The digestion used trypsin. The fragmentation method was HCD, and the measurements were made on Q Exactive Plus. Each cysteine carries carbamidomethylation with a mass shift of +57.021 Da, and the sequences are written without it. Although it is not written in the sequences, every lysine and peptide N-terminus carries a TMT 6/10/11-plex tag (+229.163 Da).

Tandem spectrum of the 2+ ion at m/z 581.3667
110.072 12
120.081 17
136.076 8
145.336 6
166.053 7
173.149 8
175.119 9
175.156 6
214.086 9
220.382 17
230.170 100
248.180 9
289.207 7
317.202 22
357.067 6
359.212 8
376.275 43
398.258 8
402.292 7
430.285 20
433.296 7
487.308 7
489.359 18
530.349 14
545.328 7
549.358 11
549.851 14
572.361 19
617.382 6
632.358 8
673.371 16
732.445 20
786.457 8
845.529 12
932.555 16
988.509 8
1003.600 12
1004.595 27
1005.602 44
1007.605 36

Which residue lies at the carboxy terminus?
K (lysine).

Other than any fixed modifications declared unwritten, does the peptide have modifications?
No.

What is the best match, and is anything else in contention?
SLGGEIK
Est. probability: 98%

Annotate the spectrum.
{"y(1)": 376.275, "y(2)": 489.359, "y(5)": 732.445, "y(6)": 845.529, "b(1)": 317.202, "b(2)": 430.285, "b(3)": 487.308, "b(5)": 673.371, "b(6)": 786.457, "a(1)": 289.207, "a(2)": 402.292, "precursor-H2O²⁺": 572.361, "intact tag": 230.170}

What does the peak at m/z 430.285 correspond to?
The signal at m/z 430.285 corresponds to b(2), namely the first 2 residues (SL), charge 1+.

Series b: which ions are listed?
b1, b2, b3, b5 and b6.

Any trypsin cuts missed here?
Zero missed sites.

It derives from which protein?
Multidrug transporter (DQK91_16395, A0A6P1ZCX5), residues 77 to 83.